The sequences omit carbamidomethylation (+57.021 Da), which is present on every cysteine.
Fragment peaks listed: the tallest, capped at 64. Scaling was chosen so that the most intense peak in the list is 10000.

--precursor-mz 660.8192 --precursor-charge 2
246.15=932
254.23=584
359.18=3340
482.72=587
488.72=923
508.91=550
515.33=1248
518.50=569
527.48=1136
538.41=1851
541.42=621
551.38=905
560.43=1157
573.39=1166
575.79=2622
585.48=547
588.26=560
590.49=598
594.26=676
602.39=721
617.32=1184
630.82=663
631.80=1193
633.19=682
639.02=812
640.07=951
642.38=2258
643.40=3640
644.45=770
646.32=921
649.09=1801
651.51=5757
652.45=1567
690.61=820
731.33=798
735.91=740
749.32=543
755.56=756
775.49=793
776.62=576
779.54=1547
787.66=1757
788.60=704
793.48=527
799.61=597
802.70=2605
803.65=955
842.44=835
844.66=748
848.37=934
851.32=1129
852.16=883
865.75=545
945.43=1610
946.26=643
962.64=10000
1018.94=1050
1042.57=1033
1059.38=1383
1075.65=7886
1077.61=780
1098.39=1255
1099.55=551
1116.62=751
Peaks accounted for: 602.39 = y5; 802.70 = y7 +AE; 962.64 = y8 +C; 1075.65 = y9 +I; 538.41 = y9²⁺; 246.15 = b2 +NM; 359.18 = b3 +I; 590.49 = b5 +CA; 585.48 = y5-NH3; 945.43 = y8-NH3; 573.39 = b5-NH3; 1042.57 = b9-NH3; 651.51 = precursor-H2O²⁺; 803.65 = y7 iso1; 946.26 = y8-NH3 iso1
Best candidate: NMICAENLLDK
How sure: firm, 99%
Elemental formula: C54H93N15O19S2
Error: +1.9 ppm
Bond coverage: 5 of 10
Source protein: Coupling of ubiquitin conjugation to ER degradation protein 1 (CUE1, P38428)
Location: 144-154
Order not fixed by the main ion series: N1-M2, N7-K11

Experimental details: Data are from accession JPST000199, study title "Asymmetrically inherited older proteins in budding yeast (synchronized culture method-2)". The sample comes from Saccharomyces cerevisiae. Conditions of this sample: run type: fraction series; material: daughter cells; time: one synchronized cell cycle from virgin G1 cells; fraction: 4. The digest was prepared with trypsin. Acquisition instrument: LTQ Orbitrap. The fragment scans are low resolution (about ±0.5 m/z).